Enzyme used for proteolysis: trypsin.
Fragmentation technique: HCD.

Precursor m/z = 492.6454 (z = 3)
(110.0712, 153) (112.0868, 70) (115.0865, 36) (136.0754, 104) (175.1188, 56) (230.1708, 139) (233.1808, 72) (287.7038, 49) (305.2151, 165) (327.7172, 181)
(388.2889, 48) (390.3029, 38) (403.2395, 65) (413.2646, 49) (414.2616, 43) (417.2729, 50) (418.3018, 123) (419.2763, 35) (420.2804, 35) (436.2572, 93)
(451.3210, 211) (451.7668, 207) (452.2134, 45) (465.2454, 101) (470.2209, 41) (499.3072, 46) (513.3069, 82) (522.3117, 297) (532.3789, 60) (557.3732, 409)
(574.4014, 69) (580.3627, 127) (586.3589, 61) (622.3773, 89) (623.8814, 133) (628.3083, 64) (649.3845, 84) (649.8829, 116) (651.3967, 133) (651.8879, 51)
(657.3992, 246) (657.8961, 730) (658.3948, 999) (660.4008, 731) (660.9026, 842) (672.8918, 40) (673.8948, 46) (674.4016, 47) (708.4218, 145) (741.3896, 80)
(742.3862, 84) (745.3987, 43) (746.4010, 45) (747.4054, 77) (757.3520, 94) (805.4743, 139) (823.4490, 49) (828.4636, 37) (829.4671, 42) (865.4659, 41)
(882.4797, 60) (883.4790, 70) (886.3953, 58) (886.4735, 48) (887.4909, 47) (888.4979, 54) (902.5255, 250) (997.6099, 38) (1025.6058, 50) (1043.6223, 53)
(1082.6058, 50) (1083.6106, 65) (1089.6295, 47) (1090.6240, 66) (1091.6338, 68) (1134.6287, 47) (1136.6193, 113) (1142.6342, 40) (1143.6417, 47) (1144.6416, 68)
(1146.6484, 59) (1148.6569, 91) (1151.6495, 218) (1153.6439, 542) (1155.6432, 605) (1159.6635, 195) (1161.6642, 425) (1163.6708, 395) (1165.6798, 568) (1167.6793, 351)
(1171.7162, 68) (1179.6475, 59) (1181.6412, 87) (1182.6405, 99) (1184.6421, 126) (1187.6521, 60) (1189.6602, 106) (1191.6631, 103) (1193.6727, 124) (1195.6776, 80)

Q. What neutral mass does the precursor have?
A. Applying (m/z − 1.00728) × 3 yields 1474.914 Da.

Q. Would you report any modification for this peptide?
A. Yes, the following: a TMTpro tag on the N-terminus and a TMTpro tag on K8.

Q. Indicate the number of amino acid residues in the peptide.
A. Residues: 8.

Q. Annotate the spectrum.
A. 451.3210 -> y1 +K[+304.2071], 580.3627 -> y2 +E, 651.3967 -> y3 +A, 708.4218 -> y4 +G, 805.4743 -> y5 +P, 403.2395 -> y5++, 902.5255 -> y6 +P, 451.7668 -> y6++, 418.3018 -> b1 +[+304.2071]-L, 574.4014 -> b2 +R, 287.7038 -> b2++, 413.2646 -> b5++ +PPG, 1025.6058 -> b7 +AE, 513.3069 -> b7++, 557.3732 -> b2-NH3, 327.7172 -> b3-NH3++, 390.3029 -> a1, 997.6099 -> a7, 112.0868 -> Imm-R-NH3, 305.2151 -> whole tag

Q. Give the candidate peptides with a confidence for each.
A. [+304.2071]-LRPPGAEK[+304.2071]
ID confidence: secure, 99%

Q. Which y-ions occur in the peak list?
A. y1, y2, y3, y4, y5 and y6.

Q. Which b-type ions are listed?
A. b1, b2, b5 and b7.

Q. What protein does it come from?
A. Arfaptin-2 (ARFIP2, P53365), residues 327 to 334.

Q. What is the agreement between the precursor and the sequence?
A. Theoretical m/z = 492.6445, thus error = +1.8 ppm.